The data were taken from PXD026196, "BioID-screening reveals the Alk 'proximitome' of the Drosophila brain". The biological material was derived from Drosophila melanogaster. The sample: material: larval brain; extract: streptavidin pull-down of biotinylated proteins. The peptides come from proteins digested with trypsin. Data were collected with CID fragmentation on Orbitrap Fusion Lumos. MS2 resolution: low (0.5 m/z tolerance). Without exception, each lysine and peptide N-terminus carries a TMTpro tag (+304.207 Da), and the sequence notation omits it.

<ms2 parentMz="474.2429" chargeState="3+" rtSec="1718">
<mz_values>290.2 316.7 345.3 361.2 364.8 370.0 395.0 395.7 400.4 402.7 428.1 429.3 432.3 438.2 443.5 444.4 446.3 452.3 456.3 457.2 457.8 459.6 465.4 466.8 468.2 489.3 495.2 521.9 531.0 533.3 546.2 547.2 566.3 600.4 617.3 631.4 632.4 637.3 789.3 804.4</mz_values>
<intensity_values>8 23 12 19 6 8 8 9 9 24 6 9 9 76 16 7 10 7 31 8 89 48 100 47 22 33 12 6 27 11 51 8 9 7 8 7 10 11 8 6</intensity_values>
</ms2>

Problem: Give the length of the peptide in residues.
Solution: Residue count: 13.

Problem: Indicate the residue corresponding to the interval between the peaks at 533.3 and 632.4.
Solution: The match is valine (V): gap 99.1, residue mass 99.1.

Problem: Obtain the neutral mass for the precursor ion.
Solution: 1419.707 Da, which is the difference m/z − 1.00728 multiplied by 3.

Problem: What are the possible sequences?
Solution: GGNVGDAGGAADR (confidence 99%)

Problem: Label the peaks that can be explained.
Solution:
- y2, 290.2
- y3, 361.2
- y4, 432.3
- y5, 489.3
- y6, 546.2
- y7, 617.3
- y9, 789.3
- b3, 533.3
- b4, 632.4
- b6, 804.4
- b6 2+, 402.7
- b7 2+, 438.2
- b8 2+, 466.8
- b9 2+, 495.2
- b10 2+, 531.0
- b11 2+, 566.3
- b7-H2O 2+, 429.3
- b8-H2O 2+, 457.8
- parent-H2O 3+, 468.2
- y6 M+1, 547.2

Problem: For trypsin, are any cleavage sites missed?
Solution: None present.

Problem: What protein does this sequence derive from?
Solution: Transitional endoplasmic reticulum ATPase TER94 (TER94, Q7KN62), residues 584 to 596 (other genes whose proteins hold it: 1).

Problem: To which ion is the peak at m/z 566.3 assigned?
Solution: m/z 566.3 corresponds to b11 2+, i.e. the first 11 residues (GGNVGDAGGAA), charge 2+.